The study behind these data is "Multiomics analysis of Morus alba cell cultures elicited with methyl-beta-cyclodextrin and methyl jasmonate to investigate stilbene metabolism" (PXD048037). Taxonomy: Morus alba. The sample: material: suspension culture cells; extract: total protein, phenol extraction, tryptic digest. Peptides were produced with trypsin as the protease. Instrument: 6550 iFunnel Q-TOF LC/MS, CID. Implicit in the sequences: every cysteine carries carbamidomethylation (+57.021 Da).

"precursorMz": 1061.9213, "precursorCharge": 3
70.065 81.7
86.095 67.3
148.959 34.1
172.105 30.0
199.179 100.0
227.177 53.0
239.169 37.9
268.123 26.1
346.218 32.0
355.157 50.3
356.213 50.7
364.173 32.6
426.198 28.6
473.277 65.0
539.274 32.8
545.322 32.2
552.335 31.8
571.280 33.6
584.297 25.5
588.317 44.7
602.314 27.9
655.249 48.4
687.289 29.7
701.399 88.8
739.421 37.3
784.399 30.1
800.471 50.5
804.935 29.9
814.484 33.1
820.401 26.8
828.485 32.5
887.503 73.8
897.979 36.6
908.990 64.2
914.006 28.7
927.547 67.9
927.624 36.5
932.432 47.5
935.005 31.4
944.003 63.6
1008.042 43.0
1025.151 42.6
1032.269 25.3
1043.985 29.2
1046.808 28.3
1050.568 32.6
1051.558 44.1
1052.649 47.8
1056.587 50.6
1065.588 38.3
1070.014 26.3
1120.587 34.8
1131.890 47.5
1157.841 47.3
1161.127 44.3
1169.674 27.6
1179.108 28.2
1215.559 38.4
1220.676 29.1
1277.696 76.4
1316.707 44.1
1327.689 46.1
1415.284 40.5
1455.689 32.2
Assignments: 346.218: y(2), 588.317: y(4), 701.399: y(5), 800.471: y(6), 887.503: y(7), 1050.568: y(8), 1220.676: y(10), 1277.696: y(11), 944.003: y(17) 2+, 1008.042: y(18) 2+, 1316.707: y(23) 2+, 227.177: b(2), 356.213: b(3), 552.335: b(5), 828.485: b(7), 927.547: b(8), 1056.587: b(9), 1169.674: b(10), 935.005: y(17)-H2O 2+, 1120.587: y(20)-NH3 2+, 199.179: a(2), 355.157: PEQ internal, 426.198: QAPE internal, 473.277: PVYL internal, 70.065: imm P, 86.095: imm L/I
Peptide: LLEPVYLVEIQAPEQALGGIYSVLNQK[Carbamyl]R
Match confidence: 90%
Mods: carbamylation on K27
Molecular formula: C145H235N37O43
Theoretical neutral mass: 3182.7339 Da
Mass error: +2.5 ppm
Bonds covered: 16 of 27
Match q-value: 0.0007